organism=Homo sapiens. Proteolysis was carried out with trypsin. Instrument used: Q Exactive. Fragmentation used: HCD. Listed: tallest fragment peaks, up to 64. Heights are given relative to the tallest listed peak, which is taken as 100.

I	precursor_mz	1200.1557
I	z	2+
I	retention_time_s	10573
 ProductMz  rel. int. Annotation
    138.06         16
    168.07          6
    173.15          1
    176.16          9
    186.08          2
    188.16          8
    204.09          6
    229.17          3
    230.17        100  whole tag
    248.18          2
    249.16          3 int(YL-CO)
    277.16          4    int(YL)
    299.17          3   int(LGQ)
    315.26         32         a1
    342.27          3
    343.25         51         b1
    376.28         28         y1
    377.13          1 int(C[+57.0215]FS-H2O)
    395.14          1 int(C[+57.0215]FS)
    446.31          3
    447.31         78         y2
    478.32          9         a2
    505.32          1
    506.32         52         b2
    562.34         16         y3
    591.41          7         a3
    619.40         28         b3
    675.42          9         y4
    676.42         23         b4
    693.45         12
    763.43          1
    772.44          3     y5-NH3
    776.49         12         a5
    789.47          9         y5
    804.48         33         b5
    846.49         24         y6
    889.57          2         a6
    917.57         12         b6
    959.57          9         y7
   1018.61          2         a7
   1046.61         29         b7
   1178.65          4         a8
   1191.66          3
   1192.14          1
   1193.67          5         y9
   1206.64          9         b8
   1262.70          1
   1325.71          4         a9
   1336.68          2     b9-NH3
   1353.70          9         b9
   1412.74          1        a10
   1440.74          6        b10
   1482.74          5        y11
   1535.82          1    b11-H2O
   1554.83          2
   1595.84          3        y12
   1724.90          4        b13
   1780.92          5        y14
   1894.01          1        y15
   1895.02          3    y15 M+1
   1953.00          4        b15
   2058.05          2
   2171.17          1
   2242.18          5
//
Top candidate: [+229.1629]-IYLGQLEC[+57.0215]FSLGNLDAK[+229.1629]
Match confidence: 99%
Modified residues: a TMT 6/10/11-plex tag on the N-terminus, carbamidomethylation on C8 and a TMT 6/10/11-plex tag on K17
Formula: C103[13C]8H177N23[15N]2O31S
Calculated monoisotopic mass: 2398.2972 Da
Intensity explained: 88%
Bond coverage: 16 of 16
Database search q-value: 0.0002
Taxon: Homo sapiens
Order not shown by the fragments: none